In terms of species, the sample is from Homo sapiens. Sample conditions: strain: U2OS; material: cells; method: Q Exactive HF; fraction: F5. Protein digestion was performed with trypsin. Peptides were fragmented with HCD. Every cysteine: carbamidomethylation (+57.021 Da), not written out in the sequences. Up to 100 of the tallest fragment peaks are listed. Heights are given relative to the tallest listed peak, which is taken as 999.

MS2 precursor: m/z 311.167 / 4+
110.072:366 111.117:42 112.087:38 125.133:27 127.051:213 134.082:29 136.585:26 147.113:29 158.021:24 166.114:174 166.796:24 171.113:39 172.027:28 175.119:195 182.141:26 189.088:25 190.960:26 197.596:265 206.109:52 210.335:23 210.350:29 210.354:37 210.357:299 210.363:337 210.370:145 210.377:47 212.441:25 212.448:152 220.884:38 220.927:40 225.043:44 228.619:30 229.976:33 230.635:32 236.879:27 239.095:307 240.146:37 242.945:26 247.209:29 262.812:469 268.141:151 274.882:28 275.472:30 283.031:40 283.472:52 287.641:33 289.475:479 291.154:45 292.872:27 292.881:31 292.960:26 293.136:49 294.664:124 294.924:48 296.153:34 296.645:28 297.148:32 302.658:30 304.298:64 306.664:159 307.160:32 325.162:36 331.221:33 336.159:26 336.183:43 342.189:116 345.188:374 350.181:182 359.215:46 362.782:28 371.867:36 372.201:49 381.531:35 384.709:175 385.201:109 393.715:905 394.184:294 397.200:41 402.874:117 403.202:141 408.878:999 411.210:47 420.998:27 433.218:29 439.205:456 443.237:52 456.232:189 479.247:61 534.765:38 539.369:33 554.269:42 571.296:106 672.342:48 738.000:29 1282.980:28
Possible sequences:
  QRGNPTQERR (99%)
Intensity explained: 40%
Source protein: Zinc finger protein with KRAB and SCAN domains 8 (ZKSCAN8, Q15776)
Protein positions: 312-321
Order not fixed by the main ion series: none
Peaks accounted for: 112.087 is imm. R-NH3; 134.082 is b2-H2O²⁺; 166.114 is y2²⁺; 175.119 is y1; 228.619 is b4²⁺; 230.635 is y3²⁺; 262.812 is y6³⁺; 268.141 is b2-NH3; 294.664 is y4²⁺; 306.664 is precursor-H2O⁴⁺; 325.162 is b3-NH3; 331.221 is y2; 336.183 is y5-H2O²⁺; 342.189 is b3; 345.188 is y5²⁺; 371.867 is y9³⁺; 372.201 is y9³⁺ M+1; 384.709 is y6-H2O²⁺; 385.201 is y6-NH3²⁺; 393.715 is y6²⁺; 439.205 is b4-NH3; 443.237 is y3-NH3; 456.232 is b4; 479.247 is y8²⁺; 571.296 is y4-NH3; 672.342 is y5-NH3